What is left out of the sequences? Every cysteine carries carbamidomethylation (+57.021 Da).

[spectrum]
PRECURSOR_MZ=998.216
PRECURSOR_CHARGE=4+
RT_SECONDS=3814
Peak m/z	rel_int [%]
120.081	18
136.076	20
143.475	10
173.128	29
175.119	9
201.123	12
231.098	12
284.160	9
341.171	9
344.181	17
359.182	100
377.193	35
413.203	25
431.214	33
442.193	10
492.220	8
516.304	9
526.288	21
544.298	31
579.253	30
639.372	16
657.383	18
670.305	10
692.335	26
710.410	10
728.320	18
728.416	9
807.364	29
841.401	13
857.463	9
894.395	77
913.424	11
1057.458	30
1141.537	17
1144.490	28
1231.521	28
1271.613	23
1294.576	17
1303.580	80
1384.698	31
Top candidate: SITEIIAEADNNIPSEQIDKDIDSFSSYSDISDW[Oxidation]R
How sure: 0.90
Modifications: oxidation on W34; Share of listed intensity explained: 92%; Backbone bonds with an ion: 18 of 34; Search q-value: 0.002; Taxon: Caenorhabditis elegans; Stretches of unproven order: S1-I2, T3-E4, A9-N12, P14-F25
Identified fragments: 120.081 is immonium F, 136.076 is immonium Y, 173.128 is a2, 175.119 is y1, 201.123 is b2, 231.098 is internal TE, 284.160 is b3-H2O, 344.181 is internal ITE, 359.182 is y2-H2O, 377.193 is y2, 413.203 is b4-H2O, 431.214 is b4, 442.193 is internal PSEQ, 492.220 is y3, 516.304 is a5, 526.288 is b5-H2O, 544.298 is b5, 579.253 is y4, 639.372 is b6-H2O, 657.383 is b6, 670.305 is internal PSEQID, 692.335 is y5, 710.410 is b7-H2O, 728.416 is b7, 807.364 is y6, 857.463 is b8, 894.395 is y7, 1057.458 is y8, 1144.490 is y9, 1231.521 is y10, 1271.613 is b12, 1294.576 is y22-H2O 2+, 1303.580 is y22 2+, 1384.698 is b13

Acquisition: Taxon: Caenorhabditis elegans. The enzyme used for digestion was trypsin. Recorded on Orbitrap Ascend.